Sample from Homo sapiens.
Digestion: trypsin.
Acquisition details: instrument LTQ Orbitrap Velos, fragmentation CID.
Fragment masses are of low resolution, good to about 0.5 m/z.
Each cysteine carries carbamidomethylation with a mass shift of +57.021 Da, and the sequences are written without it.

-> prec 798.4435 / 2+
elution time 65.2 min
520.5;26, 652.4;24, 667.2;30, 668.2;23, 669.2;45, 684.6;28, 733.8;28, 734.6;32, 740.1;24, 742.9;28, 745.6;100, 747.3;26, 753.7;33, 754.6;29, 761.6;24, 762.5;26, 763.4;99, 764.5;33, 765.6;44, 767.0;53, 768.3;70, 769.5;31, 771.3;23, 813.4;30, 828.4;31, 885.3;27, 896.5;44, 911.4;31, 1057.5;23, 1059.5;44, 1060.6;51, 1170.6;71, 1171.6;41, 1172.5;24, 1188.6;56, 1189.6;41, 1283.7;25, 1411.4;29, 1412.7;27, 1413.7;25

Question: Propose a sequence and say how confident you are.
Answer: GAIR(+10)EYQTQLIQR(+10)
How sure: 99%
Competing matches: nothing close

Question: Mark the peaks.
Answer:
667.2	y5
734.6	y11^2
768.3	y6
769.5	y6 isotope
828.4	b7
896.5	y7
911.4	b8-H2O
1057.5	b9
1059.5	y8
1170.6	b10
1171.6	b10 isotope
1188.6	y9
1189.6	y9 isotope
1283.7	b11

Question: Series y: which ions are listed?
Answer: y5, y6, y7, y8, y9 and y11.

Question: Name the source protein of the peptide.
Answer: Cytoplasmic dynein 1 heavy chain 1 (DYNC1H1, Q14204), residues 599 to 611.

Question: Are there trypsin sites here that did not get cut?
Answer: None present.

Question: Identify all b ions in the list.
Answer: b7, b9, b10 and b11.